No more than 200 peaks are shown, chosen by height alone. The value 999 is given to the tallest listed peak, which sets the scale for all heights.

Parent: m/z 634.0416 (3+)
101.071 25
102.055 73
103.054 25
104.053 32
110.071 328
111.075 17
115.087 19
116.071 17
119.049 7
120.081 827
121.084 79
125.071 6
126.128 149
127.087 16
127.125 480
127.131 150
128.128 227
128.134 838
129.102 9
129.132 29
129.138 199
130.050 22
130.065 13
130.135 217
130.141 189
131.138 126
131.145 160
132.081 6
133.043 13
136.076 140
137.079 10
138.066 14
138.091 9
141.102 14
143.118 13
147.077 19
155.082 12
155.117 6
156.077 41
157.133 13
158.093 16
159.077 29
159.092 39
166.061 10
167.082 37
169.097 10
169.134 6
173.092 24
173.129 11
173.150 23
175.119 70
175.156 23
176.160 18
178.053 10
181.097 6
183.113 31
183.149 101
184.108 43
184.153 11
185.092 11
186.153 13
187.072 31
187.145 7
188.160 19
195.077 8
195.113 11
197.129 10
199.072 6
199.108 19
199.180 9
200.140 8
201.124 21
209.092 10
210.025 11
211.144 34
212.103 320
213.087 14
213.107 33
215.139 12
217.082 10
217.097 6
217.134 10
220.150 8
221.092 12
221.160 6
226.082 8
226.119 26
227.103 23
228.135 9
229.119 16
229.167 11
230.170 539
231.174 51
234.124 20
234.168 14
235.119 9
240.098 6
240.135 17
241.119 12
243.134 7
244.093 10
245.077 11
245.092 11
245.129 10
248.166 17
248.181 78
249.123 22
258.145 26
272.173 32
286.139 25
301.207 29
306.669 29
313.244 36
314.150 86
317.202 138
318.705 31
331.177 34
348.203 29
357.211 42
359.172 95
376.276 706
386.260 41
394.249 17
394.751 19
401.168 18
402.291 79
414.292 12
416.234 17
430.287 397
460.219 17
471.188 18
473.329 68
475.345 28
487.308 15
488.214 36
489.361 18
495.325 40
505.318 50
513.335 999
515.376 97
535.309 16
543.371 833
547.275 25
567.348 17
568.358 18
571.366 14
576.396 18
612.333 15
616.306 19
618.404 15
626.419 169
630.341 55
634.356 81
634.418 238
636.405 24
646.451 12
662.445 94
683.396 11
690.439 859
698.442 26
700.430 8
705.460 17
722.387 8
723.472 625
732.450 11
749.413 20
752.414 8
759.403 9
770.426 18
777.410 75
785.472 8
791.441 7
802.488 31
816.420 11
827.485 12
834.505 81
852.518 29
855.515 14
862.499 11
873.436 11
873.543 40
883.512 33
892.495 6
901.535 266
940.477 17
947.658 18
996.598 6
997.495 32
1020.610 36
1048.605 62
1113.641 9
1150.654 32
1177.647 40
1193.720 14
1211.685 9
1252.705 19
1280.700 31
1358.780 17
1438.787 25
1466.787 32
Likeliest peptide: (+229.16)-SLIFPNFEPLHK(+229.16) - 0.99
Monoisotopic mass: 1899.1024 Da | Explained intensity: 77% | Bonds covered: 10 of 11 | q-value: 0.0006 | Protein's organism: Homo sapiens | Neutral mass: 1899.103 Da | Stretches of unproven order: P5-N6
Ion assignments: immonium E 102.055, immonium H 110.071, immonium H isotope 111.075, immonium F 120.081, immonium F isotope 121.084, reporter ion 126.128, reporter ion 127.125, reporter ion 127.131, reporter ion 128.128, reporter ion 128.134, reporter ion 129.132, reporter ion 129.138, reporter ion 130.135, reporter ion 130.141, reporter ion 131.138, reporter ion 131.145, internal PL-CO 183.149, internal PN-CO 184.108, internal PL-CO isotope 184.153, internal EP-CO 199.108, internal EP-H2O 209.092, internal PL 211.144, internal PN 212.103, internal PN isotope 213.107, internal FP-CO 217.134, internal EP 227.103, cleaved tag 230.170, cleaved tag isotope 231.174, internal FP 245.129, b1 317.202, internal PLH 348.203, internal FPN 359.172, y1 376.276, a2 402.291, b2 430.287, internal PNFE 488.214, y2-H2O 495.325, y2 513.335, a3 515.376, b3 543.371, y3 626.419, a4 662.445, b4 690.439, y4-H2O 705.460, y4 723.472, y5-H2O 834.505, y5 852.518, a6 873.543, b6 901.535, a7 1020.610, b7 1048.605, b8 1177.647

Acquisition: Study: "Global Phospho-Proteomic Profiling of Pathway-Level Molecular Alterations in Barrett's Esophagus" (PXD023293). The sample was obtained from Homo sapiens. Sample details: material: esophageal biopsy; multiplexed: Barrett's esophagus, paired adjacent normal and non-Barrett's control biopsies. Peptides were generated by digestion with trypsin. Note that the instrument was Q Exactive HF-X. Fragment m/z values are singly charged equivalents where a charge could be assigned, and as recorded otherwise.